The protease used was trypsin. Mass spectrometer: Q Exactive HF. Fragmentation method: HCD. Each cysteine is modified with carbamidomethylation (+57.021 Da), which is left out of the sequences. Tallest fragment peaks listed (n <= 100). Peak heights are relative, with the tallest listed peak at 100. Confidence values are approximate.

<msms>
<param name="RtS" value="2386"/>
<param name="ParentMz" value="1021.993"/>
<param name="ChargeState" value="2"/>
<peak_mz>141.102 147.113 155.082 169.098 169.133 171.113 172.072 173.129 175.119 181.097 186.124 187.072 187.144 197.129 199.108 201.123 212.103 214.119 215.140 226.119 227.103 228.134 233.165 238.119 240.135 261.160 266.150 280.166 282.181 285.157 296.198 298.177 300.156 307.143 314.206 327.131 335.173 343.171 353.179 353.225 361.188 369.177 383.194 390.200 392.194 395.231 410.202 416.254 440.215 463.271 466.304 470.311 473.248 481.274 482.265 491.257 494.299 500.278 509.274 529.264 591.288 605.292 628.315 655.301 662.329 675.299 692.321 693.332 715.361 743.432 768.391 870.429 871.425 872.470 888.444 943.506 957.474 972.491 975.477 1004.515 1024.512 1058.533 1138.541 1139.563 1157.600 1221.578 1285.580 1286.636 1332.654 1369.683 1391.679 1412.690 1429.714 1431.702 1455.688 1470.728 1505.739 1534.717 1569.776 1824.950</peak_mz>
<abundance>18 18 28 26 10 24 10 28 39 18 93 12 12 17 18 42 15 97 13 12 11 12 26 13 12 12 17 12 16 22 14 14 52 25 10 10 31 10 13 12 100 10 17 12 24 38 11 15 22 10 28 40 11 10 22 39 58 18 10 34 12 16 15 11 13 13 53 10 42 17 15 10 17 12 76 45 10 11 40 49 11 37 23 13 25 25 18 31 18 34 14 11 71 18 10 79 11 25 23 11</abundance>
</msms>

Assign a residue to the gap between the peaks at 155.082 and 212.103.
Delta = 57.021; match: glycine (G) (residue mass 57.021).

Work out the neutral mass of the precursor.
Computed: 2041.971 Da. Method: (m/z − 1.00728) × 2.

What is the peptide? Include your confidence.
GPGPTVTM(+15.99)EVDAECLPVVR (prob. 0.99)

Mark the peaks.
b2 (155.082) | y1 (175.119) | b3 (212.103) | b5-H2O (392.194) | b5 (410.202) | y4 (470.311) | b6-H2O (491.257) | b6 (509.274) | y6 (743.432) | y7 (872.470) | y8 (943.506) | y9 (1058.533) | y10 (1157.600) | y11 (1286.636) | y12-CH4SO (1369.683) | y13-CH4SO (1470.728) | y13 (1534.717)
Probably co-isolated: NVFINGIM(+15.99)YSPVSNTNEK, 2+, precursor 1022.00. Ions: y1 (147.113) | b2 (214.119) | b3 (361.188) | y3 (390.200) | y5 (605.292) | y6 (692.321) | y8 (888.444) | y9 (975.477) | y10 (1138.541) | y11 (1285.580) | y13 (1455.688)